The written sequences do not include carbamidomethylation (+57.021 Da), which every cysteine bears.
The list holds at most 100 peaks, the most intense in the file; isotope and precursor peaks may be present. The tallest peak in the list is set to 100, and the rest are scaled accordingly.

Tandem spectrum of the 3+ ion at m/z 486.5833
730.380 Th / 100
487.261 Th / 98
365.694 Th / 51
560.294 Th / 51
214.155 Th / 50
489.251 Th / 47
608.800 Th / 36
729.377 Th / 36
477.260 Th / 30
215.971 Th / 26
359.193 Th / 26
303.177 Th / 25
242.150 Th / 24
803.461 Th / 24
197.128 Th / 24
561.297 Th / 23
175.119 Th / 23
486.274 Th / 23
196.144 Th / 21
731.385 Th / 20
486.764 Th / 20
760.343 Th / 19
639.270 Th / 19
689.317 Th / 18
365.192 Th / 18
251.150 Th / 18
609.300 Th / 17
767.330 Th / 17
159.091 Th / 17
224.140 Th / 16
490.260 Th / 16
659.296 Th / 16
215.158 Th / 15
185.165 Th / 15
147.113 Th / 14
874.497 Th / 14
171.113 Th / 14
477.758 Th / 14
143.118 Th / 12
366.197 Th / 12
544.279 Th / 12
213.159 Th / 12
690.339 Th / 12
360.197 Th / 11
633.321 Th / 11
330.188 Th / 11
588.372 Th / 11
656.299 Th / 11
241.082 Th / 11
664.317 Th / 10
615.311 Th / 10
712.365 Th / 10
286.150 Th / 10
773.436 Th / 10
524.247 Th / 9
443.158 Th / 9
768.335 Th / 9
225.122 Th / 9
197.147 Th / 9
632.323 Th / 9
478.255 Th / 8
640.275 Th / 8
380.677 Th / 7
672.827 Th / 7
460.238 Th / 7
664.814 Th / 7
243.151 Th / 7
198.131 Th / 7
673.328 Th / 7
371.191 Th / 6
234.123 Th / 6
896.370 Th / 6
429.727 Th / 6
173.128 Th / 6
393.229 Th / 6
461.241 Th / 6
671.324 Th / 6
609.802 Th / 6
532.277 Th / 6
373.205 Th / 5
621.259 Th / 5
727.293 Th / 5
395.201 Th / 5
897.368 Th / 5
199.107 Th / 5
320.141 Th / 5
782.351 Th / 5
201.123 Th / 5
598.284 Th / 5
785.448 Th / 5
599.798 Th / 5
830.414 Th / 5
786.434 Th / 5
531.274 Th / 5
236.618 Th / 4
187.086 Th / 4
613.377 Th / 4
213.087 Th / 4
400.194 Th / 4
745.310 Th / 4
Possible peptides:
1) LQEALEDERQAR	90%
Modifications: none; Formula: C59H100N20O23; Intensity explained: 18%; Cleavages seen: 4 of 11; Neutral mass: 1456.728 Da; Stretches of unproven order: A4-A11
Peak annotations:
  175.119 y1
  214.155 a2
  215.158 a2 M+1
  224.140 b2-H2O
  225.122 b2-NH3
  242.150 b2
  243.151 b2 M+1
  371.191 b3
  544.279 y9++
  598.284 b10-NH3++
  599.798 y10-H2O++
  608.800 y10++
  609.300 y10++ M+1
  609.802 y10++ M+2
  664.317 y11-NH3++
  664.814 y11-NH3++ M+1
  672.827 y11++
  673.328 y11++ M+1
  782.351 b7-NH3
Apparently also in the isolation window: QLPTATPDK, 2+, precursor 485.76. Ions: y1 147.113, y3 359.193, y4 460.238, y5 531.274, y6 632.323, y7 729.377

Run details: Species sampled: Bos taurus. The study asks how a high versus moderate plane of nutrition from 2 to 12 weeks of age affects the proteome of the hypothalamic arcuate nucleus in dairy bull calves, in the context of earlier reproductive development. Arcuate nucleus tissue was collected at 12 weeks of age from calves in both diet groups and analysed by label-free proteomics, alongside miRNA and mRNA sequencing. The sample: material: hypothalamic arcuate nucleus. The digest was prepared with trypsin. MS2 spectra: HCD, acquired on Q Exactive HF.